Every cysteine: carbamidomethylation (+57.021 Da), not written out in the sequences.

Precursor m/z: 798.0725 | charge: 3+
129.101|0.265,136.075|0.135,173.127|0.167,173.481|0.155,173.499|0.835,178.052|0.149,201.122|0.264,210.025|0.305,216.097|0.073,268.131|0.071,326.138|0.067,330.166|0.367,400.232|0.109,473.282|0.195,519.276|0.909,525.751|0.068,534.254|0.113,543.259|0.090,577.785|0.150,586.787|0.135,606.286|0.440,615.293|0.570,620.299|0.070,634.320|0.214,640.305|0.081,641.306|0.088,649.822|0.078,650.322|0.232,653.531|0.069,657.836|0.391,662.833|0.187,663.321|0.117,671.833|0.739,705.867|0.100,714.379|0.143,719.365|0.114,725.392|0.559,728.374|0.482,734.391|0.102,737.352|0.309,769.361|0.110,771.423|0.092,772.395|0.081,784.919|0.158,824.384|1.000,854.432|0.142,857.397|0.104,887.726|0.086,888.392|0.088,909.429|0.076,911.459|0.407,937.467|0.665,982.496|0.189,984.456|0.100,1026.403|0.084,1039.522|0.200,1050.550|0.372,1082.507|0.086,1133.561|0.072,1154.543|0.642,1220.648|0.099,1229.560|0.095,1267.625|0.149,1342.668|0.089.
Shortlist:
1. KTDLSSHSQTSGILLSSMPSTSK (probable)
Modified residues: none; Calculated monoisotopic mass: 2391.1952 Da; Error: +0.2 ppm; Matched intensity: 54%; Bonds covered: 9 of 22; Protein: Adhesion G protein-coupled receptor E1 (Adgre1, Q61549); Residues: 907-929; Protein's organism: Mus musculus; Precursor neutral mass: 2391.196 Da; Order not fixed by the main ion series: K1-T10, P19-K23
Marked peaks:
824.384: y8
519.276: y5
671.833: b13^2
937.467: y9
1154.543: b11-H2O
615.293: b12^2
728.374: b14^2
606.286: b12-H2O^2
1050.550: y10
737.352: y7
129.101: y1-H2O
650.322: y6
662.833: b13-H2O^2
784.919: b15^2
577.785: b11-H2O^2
586.787: b11^2
663.321: b13-NH3^2
719.365: b14-H2O^2
534.254: b10-H2O^2
1220.648: y12
1229.560: b12
543.259: b10^2
1342.668: b13
216.097: internal-SQ
Looks chimeric with: SLELNGAGEPVEGAPR [z=2] - b2 201.122, b3 330.166, y4 400.232, y7 725.392, y8 854.432, y9 911.459, y10 982.496, y11 1039.522

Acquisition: Species of origin: Mus musculus. Cells lysed in 4% sodium deoxycholate, reduced with DTT, alkylated with iodoacetamide, trypsin digested overnight, SDC removed by TFA precipitation, desalted on Oasis HLB µElution plate; LC-MS/MS on Orbitrap Fusion Lumos. Proteins were proteolysed with trypsin. Instrument and fragmentation method: Orbitrap Fusion Lumos, HCD.